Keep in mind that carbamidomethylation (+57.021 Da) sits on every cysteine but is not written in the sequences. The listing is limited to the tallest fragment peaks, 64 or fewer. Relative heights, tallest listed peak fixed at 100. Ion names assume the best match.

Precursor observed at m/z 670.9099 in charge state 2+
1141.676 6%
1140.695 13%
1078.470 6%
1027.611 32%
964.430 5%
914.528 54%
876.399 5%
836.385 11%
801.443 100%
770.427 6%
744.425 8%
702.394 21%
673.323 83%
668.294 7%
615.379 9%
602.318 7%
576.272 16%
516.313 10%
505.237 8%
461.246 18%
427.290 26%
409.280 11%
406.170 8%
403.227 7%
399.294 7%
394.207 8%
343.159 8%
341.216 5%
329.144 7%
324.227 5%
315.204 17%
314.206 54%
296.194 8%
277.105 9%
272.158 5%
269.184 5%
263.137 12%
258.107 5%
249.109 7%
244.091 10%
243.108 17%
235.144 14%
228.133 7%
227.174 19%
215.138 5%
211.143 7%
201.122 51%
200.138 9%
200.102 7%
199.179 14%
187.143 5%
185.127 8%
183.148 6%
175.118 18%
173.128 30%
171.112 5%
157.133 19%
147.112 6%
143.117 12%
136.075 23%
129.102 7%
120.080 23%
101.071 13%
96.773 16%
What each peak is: 175.118 y1 | 403.227 y3 | 516.313 y4 | 615.379 y5 | 744.425 y6 | 801.443 y7 | 914.528 y8 | 1027.611 y9 | 1140.695 y10 | 201.122 b2 | 314.206 b3 | 427.290 b4 | 296.194 b3-H2O | 409.280 b4-H2O | 173.128 a2 | 399.294 a4 | 143.117 internal-LG-CO | 171.112 internal-LG | 199.179 internal-II-CO | 227.174 internal-II
Sequence: SIILLGEVIVER
Confidence in the match: 0.99
Other possibilities: nothing close
PTMs: none
Elemental formula: C61H109N15O18
Theoretical neutral mass: 1339.8075 Da
Bond coverage: 9 of 11
Order not shown by the fragments: S1-I2, V10-E11

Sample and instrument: Sample details: organism: Synechococcus; treatment: cyanophage infection. The digesting enzyme was trypsin. For these measurements the instrument was Q Exactive and fragmentation was done by HCD.